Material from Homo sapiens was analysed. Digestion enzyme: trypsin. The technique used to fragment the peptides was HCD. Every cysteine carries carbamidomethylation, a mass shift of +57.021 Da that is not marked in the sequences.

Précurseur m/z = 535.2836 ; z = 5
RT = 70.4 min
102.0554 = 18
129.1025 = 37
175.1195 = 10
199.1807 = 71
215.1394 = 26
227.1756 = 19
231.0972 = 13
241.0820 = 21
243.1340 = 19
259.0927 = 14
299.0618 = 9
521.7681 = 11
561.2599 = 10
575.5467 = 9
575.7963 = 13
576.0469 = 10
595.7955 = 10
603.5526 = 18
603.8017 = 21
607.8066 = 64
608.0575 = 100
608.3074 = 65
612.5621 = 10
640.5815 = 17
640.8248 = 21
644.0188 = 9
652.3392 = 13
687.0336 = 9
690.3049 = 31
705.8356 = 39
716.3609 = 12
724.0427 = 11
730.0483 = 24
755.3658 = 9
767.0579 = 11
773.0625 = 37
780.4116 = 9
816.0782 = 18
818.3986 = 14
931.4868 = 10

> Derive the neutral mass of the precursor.
2671.382 Da, found by subtracting 1.00728 from the m/z and multiplying the difference by 5.

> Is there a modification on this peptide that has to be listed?
None to report.

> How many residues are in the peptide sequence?
21 amino acid residues.

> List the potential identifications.
LLEEEEEKLKQLMQLKEEQER 0.99

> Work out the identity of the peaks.
a(2)	199.18
y(18) 3+	773.06
y(5)	690.30
y(17) 3+	730.05
b(2)	227.18
Imm-E	102.06
y(19) 3+	816.08
y(6)	818.40
y(10) 2+	652.34
y(11) 2+	716.36
y(8)-NH3 2+	521.77
y(1)	175.12
y(4)	561.26
y(7)	931.49
y(9) 2+	595.80
y(16) 3+	687.03
y(15) 3+	644.02
y(12) 2+	780.41

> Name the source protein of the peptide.
Differentially expressed in FDCP 6 homolog (DEF6, Q9H4E7), residues 462 to 482.

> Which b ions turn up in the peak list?
b2.

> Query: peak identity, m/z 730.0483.
m/z 730.0483 is y(17) 3+: the last 17 residues (EEEKLKQLMQLKEEQER), charge 3+.